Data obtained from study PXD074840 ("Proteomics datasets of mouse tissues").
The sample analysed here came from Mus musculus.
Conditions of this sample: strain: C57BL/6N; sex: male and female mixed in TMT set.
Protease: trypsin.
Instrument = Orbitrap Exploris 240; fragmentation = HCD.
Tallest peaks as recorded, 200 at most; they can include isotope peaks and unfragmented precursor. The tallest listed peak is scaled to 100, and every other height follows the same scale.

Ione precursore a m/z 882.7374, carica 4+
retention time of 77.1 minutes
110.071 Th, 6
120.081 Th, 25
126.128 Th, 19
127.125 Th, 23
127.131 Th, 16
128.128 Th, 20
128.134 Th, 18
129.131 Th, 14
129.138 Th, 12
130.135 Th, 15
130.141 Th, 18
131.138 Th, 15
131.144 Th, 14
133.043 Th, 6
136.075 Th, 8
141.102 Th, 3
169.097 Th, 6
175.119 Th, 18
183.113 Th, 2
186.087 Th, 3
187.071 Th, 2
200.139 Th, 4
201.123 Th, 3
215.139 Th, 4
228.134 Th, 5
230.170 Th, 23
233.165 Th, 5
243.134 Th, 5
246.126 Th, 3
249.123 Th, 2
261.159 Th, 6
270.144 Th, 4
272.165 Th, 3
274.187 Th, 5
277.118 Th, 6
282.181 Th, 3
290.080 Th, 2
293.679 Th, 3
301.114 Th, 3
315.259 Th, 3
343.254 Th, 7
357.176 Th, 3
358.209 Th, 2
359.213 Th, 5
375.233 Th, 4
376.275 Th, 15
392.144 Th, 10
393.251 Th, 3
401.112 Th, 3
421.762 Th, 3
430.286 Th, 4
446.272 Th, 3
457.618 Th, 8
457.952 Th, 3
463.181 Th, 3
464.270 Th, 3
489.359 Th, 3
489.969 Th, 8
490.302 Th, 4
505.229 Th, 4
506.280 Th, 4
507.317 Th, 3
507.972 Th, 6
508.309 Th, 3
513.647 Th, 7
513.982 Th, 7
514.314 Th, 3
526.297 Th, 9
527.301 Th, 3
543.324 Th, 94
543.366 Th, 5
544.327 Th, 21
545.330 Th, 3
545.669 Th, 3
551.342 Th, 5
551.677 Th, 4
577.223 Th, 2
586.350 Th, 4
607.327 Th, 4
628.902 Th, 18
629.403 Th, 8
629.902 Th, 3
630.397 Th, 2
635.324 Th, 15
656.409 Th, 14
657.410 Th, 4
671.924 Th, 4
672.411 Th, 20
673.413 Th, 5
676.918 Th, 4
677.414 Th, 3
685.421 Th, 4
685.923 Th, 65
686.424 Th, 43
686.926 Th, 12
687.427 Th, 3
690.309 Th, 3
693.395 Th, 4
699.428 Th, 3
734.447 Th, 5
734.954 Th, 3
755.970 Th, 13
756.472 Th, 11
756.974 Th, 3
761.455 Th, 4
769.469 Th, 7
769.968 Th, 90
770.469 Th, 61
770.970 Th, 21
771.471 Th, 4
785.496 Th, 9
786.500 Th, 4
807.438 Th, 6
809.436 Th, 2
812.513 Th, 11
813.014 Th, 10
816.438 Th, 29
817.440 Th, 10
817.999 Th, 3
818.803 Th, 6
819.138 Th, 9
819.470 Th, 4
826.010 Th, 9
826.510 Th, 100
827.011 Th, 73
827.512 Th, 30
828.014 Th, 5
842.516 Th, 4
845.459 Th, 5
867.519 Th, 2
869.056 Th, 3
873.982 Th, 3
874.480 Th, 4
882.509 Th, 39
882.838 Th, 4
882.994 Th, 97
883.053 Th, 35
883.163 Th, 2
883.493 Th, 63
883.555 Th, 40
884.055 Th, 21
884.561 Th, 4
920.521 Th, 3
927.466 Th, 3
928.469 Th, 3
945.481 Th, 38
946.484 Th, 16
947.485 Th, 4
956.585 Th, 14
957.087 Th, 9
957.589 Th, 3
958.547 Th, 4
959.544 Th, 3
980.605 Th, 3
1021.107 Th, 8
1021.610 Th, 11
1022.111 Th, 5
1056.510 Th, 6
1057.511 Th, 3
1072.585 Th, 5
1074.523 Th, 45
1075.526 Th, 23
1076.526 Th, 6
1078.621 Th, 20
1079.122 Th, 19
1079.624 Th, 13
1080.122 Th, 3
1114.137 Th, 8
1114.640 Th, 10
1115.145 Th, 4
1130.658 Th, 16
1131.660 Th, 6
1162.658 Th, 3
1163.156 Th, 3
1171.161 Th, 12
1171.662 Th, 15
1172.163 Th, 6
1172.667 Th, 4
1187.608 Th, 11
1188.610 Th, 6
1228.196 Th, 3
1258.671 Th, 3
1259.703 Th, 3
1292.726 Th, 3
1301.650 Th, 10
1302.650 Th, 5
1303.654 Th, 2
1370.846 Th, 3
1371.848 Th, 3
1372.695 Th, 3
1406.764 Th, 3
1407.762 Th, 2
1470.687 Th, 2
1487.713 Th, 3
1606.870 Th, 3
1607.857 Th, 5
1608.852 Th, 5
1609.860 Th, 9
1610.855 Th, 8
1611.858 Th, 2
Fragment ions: 175.12 -> y(1) +R, 274.19 -> y(2) +V, 375.23 -> y(3) +T, 446.27 -> y(4) +A, 543.32 -> y(5) +P, 272.17 -> y(5)^2, 656.41 -> y(6) +I, 816.44 -> y(7) +C[+57.0215], 945.48 -> y(8) +E, 1074.52 -> y(9) +E, 1187.61 -> y(10) +L, 1301.65 -> y(11) +N, 1372.70 -> y(12) +A, 1487.71 -> y(13) +D, 343.25 -> b(1) +[+229.1629]-L, 430.29 -> b(2) +S, 543.37 -> b(3) +L, 672.41 -> b(4) +E, 785.50 -> b(5) +L, 842.52 -> b(6) +G, 628.90 -> b(8)^2 +GK[+229.1629], 1370.85 -> b(9) +N, 685.92 -> b(9)^2, 734.45 -> b(10)^2 +P, 769.97 -> b(11)^2 +A, 826.51 -> b(12)^2 +I, 956.59 -> b(14)^2 +IF, 1021.11 -> b(15)^2 +E, 1078.62 -> b(16)^2 +D, 1114.14 -> b(17)^2 +A, 1171.16 -> b(18)^2 +N, 358.21 -> y(3)-NH3, 526.30 -> y(5)-NH3, 927.47 -> y(8)-H2O, 1056.51 -> y(9)-H2O, 1470.69 -> y(13)-NH3, 676.92 -> b(9)-H2O^2, 761.46 -> b(11)-NH3^2, 818.00 -> b(12)-NH3^2, 315.26 -> a(1), 141.10 -> int(PA-CO), 169.10 -> int(PA), 183.11 -> int(SL-H2O), 186.09 -> int(AN), 187.07 -> int(DA), 200.14 -> int(NL-CO), 201.12 -> int(SL), 215.14 -> int(LE-CO), 228.13 -> int(NL), 233.17 -> int(IF-CO), 243.13 -> int(LE), 249.12 -> int(FE-CO), 261.16 -> int(IF), 270.14 -> int(PAT), 277.12 -> int(FE), 282.18 -> int(PAI), 290.08 -> int(EC[+57.0215]), 301.11 -> int(DAN), 357.18 -> int(NLE), 392.14 -> int(FED), 463.18 -> int(FEDA), 505.23 -> int(IFED), 586.35 -> int(GGK[+229.1629]N), 120.08 -> Imm-F, 133.04 -> Imm-C(cam), 230.17 -> intact tag, 126.13 -> tag reporter, 127.13 -> tag reporter, 127.13 -> tag reporter, 128.13 -> tag reporter, 128.13 -> tag reporter, 129.13 -> tag reporter, 129.14 -> tag reporter, 130.14 -> tag reporter, 130.14 -> tag reporter, 131.14 -> tag reporter, 131.14 -> tag reporter, 527.30 -> y(5)-NH3 isotope, 544.33 -> y(5) isotope, 545.33 -> y(5) 2nd isotope, 629.40 -> b(8)^2 isotope, 629.90 -> b(8)^2 2nd isotope, 657.41 -> y(6) isotope, 673.41 -> b(4) isotope, 677.41 -> b(9)-H2O^2 isotope, 686.42 -> b(9)^2 isotope, 686.93 -> b(9)^2 2nd isotope, 687.43 -> b(9)^2 3rd isotope, 734.95 -> b(10)^2 isotope, 770.47 -> b(11)^2 isotope, 770.97 -> b(11)^2 2nd isotope, 771.47 -> b(11)^2 3rd isotope, 786.50 -> b(5) isotope, 817.44 -> y(7) isotope, 827.01 -> b(12)^2 isotope, 827.51 -> b(12)^2 2nd isotope, 828.01 -> b(12)^2 3rd isotope, 928.47 -> y(8)-H2O isotope, 946.48 -> y(8) isotope, 947.49 -> y(8) 2nd isotope, 957.09 -> b(14)^2 isotope, 957.59 -> b(14)^2 2nd isotope, 1021.61 -> b(15)^2 isotope, 1022.11 -> b(15)^2 2nd isotope, 1057.51 -> y(9)-H2O isotope, 1075.53 -> y(9) isotope, 1076.53 -> y(9) 2nd isotope, 1079.12 -> b(16)^2 isotope, 1079.62 -> b(16)^2 2nd isotope, 1080.12 -> b(16)^2 3rd isotope, 1114.64 -> b(17)^2 isotope, 1115.15 -> b(17)^2 2nd isotope, 1171.66 -> b(18)^2 isotope, 1172.16 -> b(18)^2 2nd isotope, 1172.67 -> b(18)^2 3rd isotope, 1188.61 -> y(10) isotope, 1302.65 -> y(11) isotope, 1303.65 -> y(11) 2nd isotope, 1371.85 -> b(9) isotope
ID: [+229.1629]-LSLELGGK[+229.1629]NPAIIFEDANLEEC[+57.0215]IPATVR [very high, 99%]
Theoretical neutral mass: 3526.9111 Da; Error: +2.7 ppm; Explained intensity: 70%; Bond coverage: 25 of 27; Protein match: 2-aminomuconic semialdehyde dehydrogenase (Aldh8a1, Q8BH00); Order not fixed by the main ion series: G7-K8, I13-F14